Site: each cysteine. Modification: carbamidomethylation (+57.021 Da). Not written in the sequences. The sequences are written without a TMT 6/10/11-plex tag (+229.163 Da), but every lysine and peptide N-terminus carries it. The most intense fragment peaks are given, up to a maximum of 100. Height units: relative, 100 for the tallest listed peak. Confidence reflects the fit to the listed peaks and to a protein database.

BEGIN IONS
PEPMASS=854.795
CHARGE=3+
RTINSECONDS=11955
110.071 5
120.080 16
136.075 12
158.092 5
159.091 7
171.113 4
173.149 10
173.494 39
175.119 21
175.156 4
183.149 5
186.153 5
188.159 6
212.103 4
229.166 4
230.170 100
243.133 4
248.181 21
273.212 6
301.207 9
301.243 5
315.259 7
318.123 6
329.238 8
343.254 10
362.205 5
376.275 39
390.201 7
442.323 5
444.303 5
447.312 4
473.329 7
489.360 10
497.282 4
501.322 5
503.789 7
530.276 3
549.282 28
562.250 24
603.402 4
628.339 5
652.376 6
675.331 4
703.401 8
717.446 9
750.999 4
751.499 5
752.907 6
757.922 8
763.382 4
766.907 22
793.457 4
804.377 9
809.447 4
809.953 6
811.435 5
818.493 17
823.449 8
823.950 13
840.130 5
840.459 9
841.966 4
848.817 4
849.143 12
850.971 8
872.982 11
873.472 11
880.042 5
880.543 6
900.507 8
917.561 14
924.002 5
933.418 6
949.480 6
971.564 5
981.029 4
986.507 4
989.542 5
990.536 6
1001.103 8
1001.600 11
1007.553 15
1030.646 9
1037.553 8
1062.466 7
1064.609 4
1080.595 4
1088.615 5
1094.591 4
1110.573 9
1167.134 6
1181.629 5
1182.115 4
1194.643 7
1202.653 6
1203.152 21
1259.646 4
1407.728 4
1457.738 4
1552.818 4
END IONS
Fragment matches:
  175.12 y1+ +R
  549.28 y4+ +LTC
  763.38 y6+ +VD
  949.48 y8+ +SV
  1259.65 y11+ +PNV
  1457.74 y13+ +PT
  1110.57 y20++
  343.25 b1+ +L
  444.30 b2+ +T
  501.32 b3+ +G
  703.40 b5+ +MA
  503.79 b7++ +FR
  652.38 b10++ +VPT
  757.92 b12++ +PN
  850.97 b14++ +VS
  900.51 b15++ +V
  1007.55 b17++ +VD
  1194.64 b20++ +LTC
  158.09 y1-NH3+
  318.12 y2-NH3+
  989.54 b7-NH3+
  1088.62 b8-NH3+
  841.97 b14-H2O++
  315.26 a1+
  473.33 a3+
  120.08 F immonium
  230.17 intact tag
Candidate: LTGMAFRVPTPNVSVVDLTCR
Match probability: 99%
Molecular formula: C109[13C]4H189N30[15N]O32S2
Backbone bonds with an ion: 13 of 20
Measured neutral mass: 2561.363 Da
Apparently also in the isolation window: CGDLEEELKIVTNNLK (3+), giving y1+ 376.28, y2+ 489.36, b3+ 562.25, y3+ 603.40, b4+ 675.33, y4+ 717.45, b5+ 804.38, y5+ 818.49, y6+ 917.56, b6+ 933.42, y7+ 1030.65, b7+ 1062.47

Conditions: The sample originates from Sus scrofa domesticus. Conditions of this sample: strain: Large White; material: myocardial tissue. Proteins were digested with trypsin. For these measurements the instrument was Orbitrap Fusion and fragmentation was done by HCD.